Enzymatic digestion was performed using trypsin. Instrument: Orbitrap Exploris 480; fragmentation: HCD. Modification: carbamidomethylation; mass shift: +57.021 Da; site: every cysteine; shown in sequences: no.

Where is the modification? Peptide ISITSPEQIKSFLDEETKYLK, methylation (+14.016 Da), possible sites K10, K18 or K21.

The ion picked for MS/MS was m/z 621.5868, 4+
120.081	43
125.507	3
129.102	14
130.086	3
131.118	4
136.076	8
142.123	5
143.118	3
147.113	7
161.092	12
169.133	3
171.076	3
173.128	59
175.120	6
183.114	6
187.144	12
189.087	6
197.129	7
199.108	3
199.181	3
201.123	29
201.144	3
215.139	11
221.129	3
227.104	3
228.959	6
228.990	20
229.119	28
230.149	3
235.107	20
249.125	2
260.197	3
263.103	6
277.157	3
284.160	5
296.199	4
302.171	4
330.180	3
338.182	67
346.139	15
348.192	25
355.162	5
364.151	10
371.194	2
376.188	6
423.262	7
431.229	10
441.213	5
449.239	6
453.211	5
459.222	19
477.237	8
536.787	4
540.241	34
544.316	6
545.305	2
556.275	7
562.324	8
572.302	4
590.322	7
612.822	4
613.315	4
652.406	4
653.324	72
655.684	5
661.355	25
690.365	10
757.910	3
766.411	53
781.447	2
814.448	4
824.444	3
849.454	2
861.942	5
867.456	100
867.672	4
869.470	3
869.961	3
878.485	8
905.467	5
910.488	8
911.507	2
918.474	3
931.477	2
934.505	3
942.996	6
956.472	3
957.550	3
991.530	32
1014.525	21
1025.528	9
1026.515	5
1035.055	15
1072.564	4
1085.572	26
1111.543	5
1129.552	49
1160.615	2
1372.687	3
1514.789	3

Assigned site K10: ISITSPEQIK(me)SFLDEETKYLK. Looking at y5 at 652.406, y7 at 910.488 and y8 at 1025.528, the match is with K10, not with K18. A fit to y3 at 423.262, y7 at 910.488 and y8 at 1025.528 is obtained with K10 and not with K21.

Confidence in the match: 0.85
Fragment matches: 120.081 Imm-F, 129.102 y1-H2O, 130.086 y1-NH3, 136.076 Imm-Y, 147.113 y1, 173.128 a2, 183.114 b2-H2O, 201.123 b2, 260.197 y2, 284.160 internal SIT-H2O, 296.199 b3-H2O, 302.171 internal SIT, 330.180 internal SFL-H2O, 348.192 internal SFL, 355.162 internal PEQ, 371.194 internal EQI, 376.188 internal FLD, 423.262 y3, 652.406 y5, 661.355 y16 3+, 690.365 y17 3+, 757.910 y12 2+, 781.447 y6, 814.448 y13 2+, 869.470 y14-H2O 2+, 869.961 y14-NH3 2+, 878.485 y14 2+, 910.488 y7, 934.505 y15-NH3 2+, 942.996 y15 2+, 991.530 y16 2+, 1025.528 y8, 1026.515 y17-NH3 2+, 1035.055 y17 2+, 1085.572 y18 2+, 1160.615 b20-NH3 2+, 1372.687 y11, 1514.789 y12